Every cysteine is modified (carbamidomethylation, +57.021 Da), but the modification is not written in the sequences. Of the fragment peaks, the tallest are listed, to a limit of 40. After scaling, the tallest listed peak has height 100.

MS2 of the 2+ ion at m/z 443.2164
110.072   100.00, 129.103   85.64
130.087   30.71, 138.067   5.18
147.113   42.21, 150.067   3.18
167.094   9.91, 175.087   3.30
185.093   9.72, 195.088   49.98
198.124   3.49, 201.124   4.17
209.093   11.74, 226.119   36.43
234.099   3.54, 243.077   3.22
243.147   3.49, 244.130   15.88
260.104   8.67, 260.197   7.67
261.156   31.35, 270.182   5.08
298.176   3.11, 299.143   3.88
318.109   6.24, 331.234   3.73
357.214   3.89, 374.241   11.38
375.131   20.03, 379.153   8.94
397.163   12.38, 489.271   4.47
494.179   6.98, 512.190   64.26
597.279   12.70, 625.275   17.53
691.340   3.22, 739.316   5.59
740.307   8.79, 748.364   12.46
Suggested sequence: HGW(ox)DINK [0.90]
Calculated mass: 884.4141 Da
Intensity explained: 83%
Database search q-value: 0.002
Taxon: Homo sapiens
Residues whose order the peaks leave open: none
Explained peaks: 147.113: y1 +K | 261.156: y2 +N | 374.241: y3 +I | 489.271: y4 +D | 691.340: y5 +W(ox) | 748.364: y6 +G | 195.088: b2 +HG | 397.163: b3 +W(ox) | 512.190: b4 +D | 625.275: b5 +I | 739.316: b6 +N | 129.103: y1-H2O | 130.087: y1-NH3 | 243.147: y2-H2O | 244.130: y2-NH3 | 357.214: y3-NH3 | 379.153: b3-H2O | 494.179: b4-H2O | 167.094: a2 | 597.279: a5 | 260.104: int(GW(ox)) | 318.109: int(W(ox)D) | 375.131: int(GW(ox)D) | 110.072: immonium H

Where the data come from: Sample origin: Homo sapiens. Sample details: strain: Huh7; material: cells; extract: Flag immunoprecipitate, in-gel trypsin digest. Proteolytic enzyme: trypsin. Instrument and fragmentation method: Q Exactive HF-X, HCD.